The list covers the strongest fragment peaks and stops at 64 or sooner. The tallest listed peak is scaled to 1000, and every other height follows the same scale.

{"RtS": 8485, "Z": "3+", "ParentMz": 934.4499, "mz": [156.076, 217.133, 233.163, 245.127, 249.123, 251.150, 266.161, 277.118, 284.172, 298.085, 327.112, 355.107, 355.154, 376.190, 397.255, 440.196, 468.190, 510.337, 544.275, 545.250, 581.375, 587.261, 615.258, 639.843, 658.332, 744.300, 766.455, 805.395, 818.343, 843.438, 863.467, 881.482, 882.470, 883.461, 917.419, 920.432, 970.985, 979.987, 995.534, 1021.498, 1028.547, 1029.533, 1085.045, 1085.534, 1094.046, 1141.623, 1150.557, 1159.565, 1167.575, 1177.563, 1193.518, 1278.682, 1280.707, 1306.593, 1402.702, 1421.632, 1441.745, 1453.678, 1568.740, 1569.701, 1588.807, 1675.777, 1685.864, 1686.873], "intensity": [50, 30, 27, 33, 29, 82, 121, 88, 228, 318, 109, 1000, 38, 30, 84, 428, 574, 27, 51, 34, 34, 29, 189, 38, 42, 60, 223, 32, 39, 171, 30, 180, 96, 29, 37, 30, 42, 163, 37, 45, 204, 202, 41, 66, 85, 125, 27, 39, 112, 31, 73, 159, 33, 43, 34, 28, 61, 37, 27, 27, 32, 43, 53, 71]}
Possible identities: {"C[Pyro-carbamidomethyl]GPGLFEVGSEPFYHLFDGQALLHK": "moderate"}
Precursor neutral mass: 2800.328 Da
Labelled peaks: [(217.133, "int(PF-CO)"), (245.127, "int(PF)"), (249.123, "int(FE-CO)"), (251.150, "int(HL)"), (266.161, "y2-H2O"), (277.118, "int(FE)"), (284.172, "y2"), (298.085, "b3"), (327.112, "a4"), (355.107, "b4"), (397.255, "y3"), (440.196, "a5"), (468.190, "b5"), (510.337, "y4"), (544.275, "int(PGLFE)"), (545.250, "int(PFYH)"), (581.375, "y5"), (587.261, "a6"), (615.258, "b6"), (639.843, "y11++"), (658.332, "int(PFYHL)"), (744.300, "b7"), (766.455, "y7"), (805.395, "int(PFYHLF)"), (843.438, "y14++"), (863.467, "y8-H2O"), (881.482, "y8"), (970.985, "y17-H2O++"), (979.987, "y17++"), (1028.547, "y9"), (1029.533, "y18++"), (1085.045, "y19-H2O++"), (1085.534, "y19-NH3++"), (1094.046, "y19++"), (1141.623, "y10"), (1167.575, "y20++"), (1278.682, "y11"), (1441.745, "y12"), (1588.807, "y13"), (1685.864, "y14"), (1686.873, "y14 M+1")]

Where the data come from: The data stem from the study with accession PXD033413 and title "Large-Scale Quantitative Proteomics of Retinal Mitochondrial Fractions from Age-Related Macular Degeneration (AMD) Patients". In terms of species, the sample is from Homo sapiens. Recorded for this sample: material: retinal pigment epithelium, organelle-enriched fraction; clinical group: no AMD (Minnesota Grading System stage 1). The protease here was trypsin. Run on Orbitrap Fusion Lumos.